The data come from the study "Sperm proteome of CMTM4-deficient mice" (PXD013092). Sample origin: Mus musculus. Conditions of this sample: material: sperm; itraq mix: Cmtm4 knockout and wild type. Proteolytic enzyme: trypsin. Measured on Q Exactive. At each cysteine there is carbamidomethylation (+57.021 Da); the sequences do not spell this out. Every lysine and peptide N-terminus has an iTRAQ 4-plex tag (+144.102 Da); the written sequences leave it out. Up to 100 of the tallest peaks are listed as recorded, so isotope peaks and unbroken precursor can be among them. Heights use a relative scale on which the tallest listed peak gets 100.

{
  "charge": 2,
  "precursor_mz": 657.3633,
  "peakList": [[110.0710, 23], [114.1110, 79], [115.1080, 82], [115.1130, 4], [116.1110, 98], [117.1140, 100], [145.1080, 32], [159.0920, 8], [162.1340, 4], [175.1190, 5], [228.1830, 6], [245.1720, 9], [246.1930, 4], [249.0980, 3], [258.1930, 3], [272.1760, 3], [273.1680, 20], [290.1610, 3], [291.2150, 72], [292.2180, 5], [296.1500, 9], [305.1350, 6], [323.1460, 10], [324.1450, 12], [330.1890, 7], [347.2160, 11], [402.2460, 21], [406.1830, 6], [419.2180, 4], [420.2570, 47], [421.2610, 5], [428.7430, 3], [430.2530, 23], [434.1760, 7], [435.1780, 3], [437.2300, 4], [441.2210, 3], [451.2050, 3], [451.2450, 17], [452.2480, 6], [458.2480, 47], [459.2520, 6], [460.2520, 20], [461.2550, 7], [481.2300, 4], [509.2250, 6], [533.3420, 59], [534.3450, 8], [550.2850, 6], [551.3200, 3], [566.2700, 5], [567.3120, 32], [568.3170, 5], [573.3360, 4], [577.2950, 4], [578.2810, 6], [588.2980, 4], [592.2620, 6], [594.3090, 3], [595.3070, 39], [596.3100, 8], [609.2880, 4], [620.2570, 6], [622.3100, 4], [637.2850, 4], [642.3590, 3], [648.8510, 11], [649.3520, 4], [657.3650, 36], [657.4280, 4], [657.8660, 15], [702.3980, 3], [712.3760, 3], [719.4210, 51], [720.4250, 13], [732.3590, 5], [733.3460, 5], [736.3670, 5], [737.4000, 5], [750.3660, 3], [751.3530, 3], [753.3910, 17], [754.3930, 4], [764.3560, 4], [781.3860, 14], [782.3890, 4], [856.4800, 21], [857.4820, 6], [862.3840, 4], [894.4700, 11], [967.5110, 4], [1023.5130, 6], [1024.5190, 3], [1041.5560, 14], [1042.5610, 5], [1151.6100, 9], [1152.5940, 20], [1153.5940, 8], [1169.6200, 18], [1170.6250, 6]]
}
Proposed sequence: QGQHWLEK (very strong, 99%)
Chemical formula: C54[13C]6H92N16[15N]2O15 | Mass error: -0.8 ppm | Matched intensity: 81% | Bond coverage: 7 of 7 | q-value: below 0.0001 | Protein's organism: Mus musculus | Observed mass: 1312.712 Da
Matched peaks: 291.22 = y1, 420.26 = y2, 533.34 = y3, 719.42 = y4, 856.48 = y5, 428.74 = y5 2+, 1041.56 = y7, 273.17 = b1, 330.19 = b2, 458.25 = b3, 595.31 = b4, 781.39 = b5, 894.47 = b6, 1023.51 = b7, 402.25 = y2-H2O, 702.40 = y4-NH3, 967.51 = y6-NH3, 441.22 = b3-NH3, 577.30 = b4-H2O, 578.28 = b4-NH3, 764.36 = b5-NH3, 245.17 = a1, 430.25 = a3, 567.31 = a4, 753.39 = a5, 648.85 = precursor-NH3 2+, 657.37 = precursor 2+, 296.15 = int(HW-CO), 323.15 = int(GQH), 324.15 = int(HW), 437.23 = int(HWL), 509.23 = int(GQHW), 566.27 = int(HWLE), 110.07 = H immonium, 159.09 = W immonium, 145.11 = tag ion, 114.11 = reporter ion, 115.11 = reporter ion, 115.11 = reporter ion, 116.11 = reporter ion, 117.11 = reporter ion, 292.22 = y1 M+1, 421.26 = y2 M+1, 459.25 = b3 M+1, 534.35 = y3 M+1, 568.32 = a4 M+1, 596.31 = b4 M+1, 649.35 = precursor-NH3 2+ M+1, 657.87 = precursor 2+ M+1, 720.43 = y4 M+1, 754.39 = a5 M+1, 782.39 = b5 M+1, 857.48 = y5 M+1, 1024.52 = b7 M+1, 1042.56 = y7 M+1